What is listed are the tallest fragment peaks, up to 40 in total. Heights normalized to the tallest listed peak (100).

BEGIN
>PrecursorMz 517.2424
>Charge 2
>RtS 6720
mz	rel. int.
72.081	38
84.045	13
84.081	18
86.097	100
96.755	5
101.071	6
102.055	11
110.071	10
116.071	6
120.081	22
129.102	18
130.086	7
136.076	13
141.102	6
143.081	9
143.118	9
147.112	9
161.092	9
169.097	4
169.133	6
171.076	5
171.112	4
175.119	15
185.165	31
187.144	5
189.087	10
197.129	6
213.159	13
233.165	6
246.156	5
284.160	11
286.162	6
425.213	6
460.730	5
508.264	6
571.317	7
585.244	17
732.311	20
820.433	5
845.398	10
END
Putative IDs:
1. STLFC[+57.0215]SYR, probability 0.99
Modifications: carbamidomethylation on C5; Molecular formula: C45H68N12O14S; Theoretical neutral mass: 1032.4699 Da; Protein match: Delta-aminolevulinic acid dehydratase (TRIADDRAFT_50678, B3S5A4); Precursor neutral mass: 1032.470 Da
Annotation: 86.097 is Imm-L/I, 120.081 is Imm-F, 732.311 is y5, 585.244 is y4, 175.119 is y1, 136.076 is Imm-Y, 284.160 is b3-H2O, 189.087 is b2, 845.398 is y6, 161.092 is a2, 425.213 is y3, 171.076 is b2-H2O

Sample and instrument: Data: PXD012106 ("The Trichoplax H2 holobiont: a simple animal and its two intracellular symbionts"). The sample material stems from Trichoplax sp. H2. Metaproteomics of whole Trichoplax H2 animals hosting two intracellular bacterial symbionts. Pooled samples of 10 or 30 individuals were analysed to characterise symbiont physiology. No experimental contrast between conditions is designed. The sample: material: whole animals. Digested with trypsin. Data were collected with HCD fragmentation on Q Exactive.